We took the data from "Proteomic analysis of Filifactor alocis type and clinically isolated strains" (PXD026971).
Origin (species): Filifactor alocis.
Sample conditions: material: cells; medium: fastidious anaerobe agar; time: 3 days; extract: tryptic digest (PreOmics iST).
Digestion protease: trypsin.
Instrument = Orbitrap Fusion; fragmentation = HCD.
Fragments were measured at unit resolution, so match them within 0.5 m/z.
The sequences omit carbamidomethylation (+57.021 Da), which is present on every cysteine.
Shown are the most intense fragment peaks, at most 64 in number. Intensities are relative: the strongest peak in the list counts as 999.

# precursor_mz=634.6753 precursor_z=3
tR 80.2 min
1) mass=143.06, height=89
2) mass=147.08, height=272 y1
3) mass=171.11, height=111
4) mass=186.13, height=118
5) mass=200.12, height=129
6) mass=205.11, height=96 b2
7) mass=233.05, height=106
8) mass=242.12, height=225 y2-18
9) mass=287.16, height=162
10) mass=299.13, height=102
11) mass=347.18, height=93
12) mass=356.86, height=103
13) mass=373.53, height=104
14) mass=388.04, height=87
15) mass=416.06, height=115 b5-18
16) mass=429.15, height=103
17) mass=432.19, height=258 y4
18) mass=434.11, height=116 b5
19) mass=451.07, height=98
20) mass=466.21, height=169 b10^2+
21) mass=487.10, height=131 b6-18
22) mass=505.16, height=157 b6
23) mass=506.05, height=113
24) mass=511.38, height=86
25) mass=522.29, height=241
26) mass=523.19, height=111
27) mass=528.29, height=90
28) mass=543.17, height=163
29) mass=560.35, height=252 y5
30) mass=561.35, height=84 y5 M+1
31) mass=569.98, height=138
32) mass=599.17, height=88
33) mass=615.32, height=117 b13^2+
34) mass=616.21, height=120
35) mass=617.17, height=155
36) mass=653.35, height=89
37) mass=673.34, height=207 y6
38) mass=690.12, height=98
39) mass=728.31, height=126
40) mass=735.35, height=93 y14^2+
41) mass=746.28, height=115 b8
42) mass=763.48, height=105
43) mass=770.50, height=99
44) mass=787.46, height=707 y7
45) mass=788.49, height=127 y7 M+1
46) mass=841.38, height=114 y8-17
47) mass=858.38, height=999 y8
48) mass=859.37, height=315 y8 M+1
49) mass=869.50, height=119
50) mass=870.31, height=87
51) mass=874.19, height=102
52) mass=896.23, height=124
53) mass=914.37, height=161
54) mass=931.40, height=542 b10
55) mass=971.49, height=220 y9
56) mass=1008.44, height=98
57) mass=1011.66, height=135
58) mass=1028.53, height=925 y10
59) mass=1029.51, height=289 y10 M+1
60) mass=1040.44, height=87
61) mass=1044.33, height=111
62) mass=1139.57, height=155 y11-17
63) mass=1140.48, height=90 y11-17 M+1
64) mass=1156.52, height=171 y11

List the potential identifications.
FGGGDAQLQGIANLQTAIK, 99%